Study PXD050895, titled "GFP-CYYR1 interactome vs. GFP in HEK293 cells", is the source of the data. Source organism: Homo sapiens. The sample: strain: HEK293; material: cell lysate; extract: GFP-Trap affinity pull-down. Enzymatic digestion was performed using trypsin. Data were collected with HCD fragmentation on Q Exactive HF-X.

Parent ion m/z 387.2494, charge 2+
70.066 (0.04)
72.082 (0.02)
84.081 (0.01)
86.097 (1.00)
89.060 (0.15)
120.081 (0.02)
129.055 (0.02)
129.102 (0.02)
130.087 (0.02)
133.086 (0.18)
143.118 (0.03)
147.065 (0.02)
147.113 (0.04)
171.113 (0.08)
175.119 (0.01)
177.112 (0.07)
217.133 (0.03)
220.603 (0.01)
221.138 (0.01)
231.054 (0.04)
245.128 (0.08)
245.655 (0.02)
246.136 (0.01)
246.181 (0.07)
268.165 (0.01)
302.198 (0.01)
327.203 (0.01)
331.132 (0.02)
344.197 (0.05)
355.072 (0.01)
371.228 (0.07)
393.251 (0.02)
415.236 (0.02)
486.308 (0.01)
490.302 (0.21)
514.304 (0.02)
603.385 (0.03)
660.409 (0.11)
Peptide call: LGLPFVK (prob. 0.99)
Modified residues: none
Elemental formula: C39H64N8O8
Error: -0.6 ppm
Bond coverage: 6 of 6
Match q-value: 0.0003
Protein's organism: Homo sapiens
Order not shown by the fragments: none
Peak assignments: 86.097: immonium L/I, 490.302: y4, 660.409: y6, 245.128: int(PF), 171.113: b2, 246.181: y2, 344.197: int(PFV), 147.113: y1, 70.066: immonium P, 143.118: a2, 217.133: int(PF-28), 603.385: y5, 129.102: y1-18, 72.082: immonium V, 393.251: y3, 120.081: immonium F, 415.236: int(GLPF), 130.087: y1-17, 245.655: y4(2+), 268.165: int(GLP), 84.081: immonium K-17, 302.198: y5(2+)